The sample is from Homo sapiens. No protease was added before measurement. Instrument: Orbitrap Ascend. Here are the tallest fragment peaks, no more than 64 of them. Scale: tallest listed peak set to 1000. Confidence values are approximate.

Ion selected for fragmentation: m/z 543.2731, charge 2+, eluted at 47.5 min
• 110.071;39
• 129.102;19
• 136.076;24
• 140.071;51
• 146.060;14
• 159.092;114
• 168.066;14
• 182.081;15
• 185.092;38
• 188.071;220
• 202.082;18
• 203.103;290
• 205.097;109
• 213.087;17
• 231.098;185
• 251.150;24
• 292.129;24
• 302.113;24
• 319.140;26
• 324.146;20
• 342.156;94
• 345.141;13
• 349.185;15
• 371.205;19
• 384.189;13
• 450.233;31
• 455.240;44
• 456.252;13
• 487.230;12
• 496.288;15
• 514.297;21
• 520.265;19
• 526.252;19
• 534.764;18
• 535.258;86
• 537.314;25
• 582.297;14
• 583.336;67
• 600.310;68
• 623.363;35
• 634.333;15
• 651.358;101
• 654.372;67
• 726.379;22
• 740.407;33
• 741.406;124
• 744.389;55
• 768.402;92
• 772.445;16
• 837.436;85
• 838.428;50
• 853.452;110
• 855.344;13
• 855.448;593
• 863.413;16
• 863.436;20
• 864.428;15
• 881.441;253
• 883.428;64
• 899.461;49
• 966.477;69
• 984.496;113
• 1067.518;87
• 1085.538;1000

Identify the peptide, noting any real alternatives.
TENSAKLHW
Assignment confidence: 99%

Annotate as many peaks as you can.
y1 205.097
y2 342.156
y3 455.240
y4 583.336
y5 654.372
y6 741.406
y6(2+) 371.205
y7 855.448
y8 984.496
b2 231.098
b3 345.141
b7 744.389
b8 881.441
y2-H2O 324.146
y7-H2O 837.436
y7-NH3 838.428
y8-H2O 966.477
b2-H2O 213.087
b7-H2O 726.379
b8-H2O 863.436
b8-NH3 864.428
a2 203.103
a8 853.452
p-NH3(2+) 534.764
p 1085.538
int(NS) 202.082
int(LH) 251.150
imm. H 110.071
imm. W 159.092